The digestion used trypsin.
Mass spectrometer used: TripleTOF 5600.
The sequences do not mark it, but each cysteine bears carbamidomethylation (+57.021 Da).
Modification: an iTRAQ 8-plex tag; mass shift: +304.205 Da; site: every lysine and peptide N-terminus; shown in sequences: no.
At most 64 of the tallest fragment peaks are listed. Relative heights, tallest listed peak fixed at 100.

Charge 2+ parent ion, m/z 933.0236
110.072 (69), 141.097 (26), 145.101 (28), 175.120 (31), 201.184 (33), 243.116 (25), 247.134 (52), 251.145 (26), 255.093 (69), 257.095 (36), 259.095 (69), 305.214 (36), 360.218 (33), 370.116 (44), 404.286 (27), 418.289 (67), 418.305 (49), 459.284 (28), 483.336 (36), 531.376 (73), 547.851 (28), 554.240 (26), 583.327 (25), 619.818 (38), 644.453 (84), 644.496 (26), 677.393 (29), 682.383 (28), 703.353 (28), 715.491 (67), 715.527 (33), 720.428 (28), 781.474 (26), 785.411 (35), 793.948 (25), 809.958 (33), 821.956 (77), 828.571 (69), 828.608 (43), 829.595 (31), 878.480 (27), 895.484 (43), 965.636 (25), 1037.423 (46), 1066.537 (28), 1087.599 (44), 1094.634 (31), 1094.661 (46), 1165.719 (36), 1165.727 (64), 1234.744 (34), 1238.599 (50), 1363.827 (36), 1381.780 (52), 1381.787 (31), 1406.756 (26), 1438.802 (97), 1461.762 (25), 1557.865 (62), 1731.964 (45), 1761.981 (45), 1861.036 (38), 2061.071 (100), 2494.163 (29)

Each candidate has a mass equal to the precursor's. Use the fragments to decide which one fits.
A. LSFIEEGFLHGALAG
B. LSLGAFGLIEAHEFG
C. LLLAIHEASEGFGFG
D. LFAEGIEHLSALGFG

Candidate C: LLLAIHEASEGFGFG.

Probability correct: 0.99
Fragment annotation: 110.072 = imm. H, 418.289 = b1+, 531.376 = b2+, 547.851 = b7++, 644.453 = b3+, 682.383 = b10-H2O++, 715.491 = b4+, 821.956 = b13++, 828.571 = b5+, 895.484 = b14++, 965.636 = b6+, 1037.423 = y10+, 1094.661 = b7+, 1165.727 = b8+, 1234.744 = b9-H2O+, 1381.787 = b10+, 1438.802 = b11+